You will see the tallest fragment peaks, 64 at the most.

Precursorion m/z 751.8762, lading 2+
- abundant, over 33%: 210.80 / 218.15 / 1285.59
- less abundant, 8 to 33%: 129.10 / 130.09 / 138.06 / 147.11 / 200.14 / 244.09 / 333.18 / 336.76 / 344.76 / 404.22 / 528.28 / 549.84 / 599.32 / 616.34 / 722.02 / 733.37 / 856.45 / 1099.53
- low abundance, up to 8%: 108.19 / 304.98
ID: RLEEAKENEADAK
Reliability: confident, 99%
Could also be: n/a
Modified residues: none | Formula: C61H103N19O25 | Matched intensity: 66% | Cleavages seen: 7 of 12 | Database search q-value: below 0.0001 | Organism: Bacillus subtilis | Neutral mass: 1501.738 Da
Fragment matches: 129.10 y_1-H2O, 130.09 y_1-NH3, 147.11 y_1, 200.14 y_2-H2O, 218.15 y_2, 244.09 internal EN, 333.18 y_3, 404.22 y_4, 528.28 b_4, 599.32 b_5, 856.45 b_7, 1099.53 b_9, 1285.59 b_11

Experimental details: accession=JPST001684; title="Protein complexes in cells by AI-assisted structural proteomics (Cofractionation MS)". The biological material was derived from Bacillus subtilis subsp. subtilis str. 168. Proteins were digested with trypsin. The mass spectrometer used for acquisition was Q Exactive.